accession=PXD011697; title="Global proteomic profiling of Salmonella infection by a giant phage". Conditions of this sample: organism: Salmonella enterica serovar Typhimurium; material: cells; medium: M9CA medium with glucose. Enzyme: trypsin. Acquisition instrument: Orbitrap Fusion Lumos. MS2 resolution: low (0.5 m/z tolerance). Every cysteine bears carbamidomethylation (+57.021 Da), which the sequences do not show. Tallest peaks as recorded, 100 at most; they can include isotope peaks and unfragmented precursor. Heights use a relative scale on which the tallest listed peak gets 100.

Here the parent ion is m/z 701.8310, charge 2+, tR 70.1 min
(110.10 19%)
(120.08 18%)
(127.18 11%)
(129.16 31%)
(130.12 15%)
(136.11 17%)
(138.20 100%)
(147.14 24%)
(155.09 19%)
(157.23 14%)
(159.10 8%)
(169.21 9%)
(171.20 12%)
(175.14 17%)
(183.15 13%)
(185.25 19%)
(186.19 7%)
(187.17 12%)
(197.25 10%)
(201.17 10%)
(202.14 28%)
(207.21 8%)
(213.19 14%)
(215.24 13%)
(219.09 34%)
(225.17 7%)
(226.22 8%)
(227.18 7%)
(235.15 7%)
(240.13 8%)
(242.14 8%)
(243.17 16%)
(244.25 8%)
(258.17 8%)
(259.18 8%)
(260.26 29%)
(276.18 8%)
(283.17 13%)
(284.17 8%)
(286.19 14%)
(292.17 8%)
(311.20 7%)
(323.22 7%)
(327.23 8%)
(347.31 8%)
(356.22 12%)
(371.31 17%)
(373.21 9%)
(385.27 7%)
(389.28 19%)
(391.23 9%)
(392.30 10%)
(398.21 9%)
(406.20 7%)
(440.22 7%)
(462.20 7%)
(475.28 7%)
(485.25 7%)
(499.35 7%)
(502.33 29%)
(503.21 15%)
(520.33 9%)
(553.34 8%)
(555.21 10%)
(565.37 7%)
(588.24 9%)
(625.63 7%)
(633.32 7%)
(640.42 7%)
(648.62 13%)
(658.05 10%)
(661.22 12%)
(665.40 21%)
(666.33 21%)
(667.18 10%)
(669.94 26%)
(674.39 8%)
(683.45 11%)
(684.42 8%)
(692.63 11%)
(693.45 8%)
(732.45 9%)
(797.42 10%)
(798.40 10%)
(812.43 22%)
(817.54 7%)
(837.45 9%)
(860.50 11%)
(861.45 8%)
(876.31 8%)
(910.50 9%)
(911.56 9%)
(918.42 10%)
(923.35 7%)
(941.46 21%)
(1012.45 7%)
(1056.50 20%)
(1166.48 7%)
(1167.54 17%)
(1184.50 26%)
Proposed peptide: AM(ox)QDEFYLELK - near certain
Modifications: oxidation on M2 | Molecular formula: C63H95N13O21S | Theoretical neutral mass: 1401.6486 Da | Matched intensity: 29% | Backbone bonds with an ion: 9 of 10 | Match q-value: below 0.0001 | Order taken from the database: A1-M2
Peaks accounted for:
219.09 → b2
129.16 → y1-H2O
260.26 → y2
502.33 → y4
1184.50 → y9
147.14 → y1
812.43 → y6
941.46 → y7
665.40 → y5
1056.50 → y8
389.28 → y3
120.08 → Imm-F
1167.54 → y9-NH3
136.11 → Imm-Y
243.17 → y2-NH3
201.17 → b2-H2O
242.14 → y2-H2O
485.25 → y4-NH3
462.20 → b4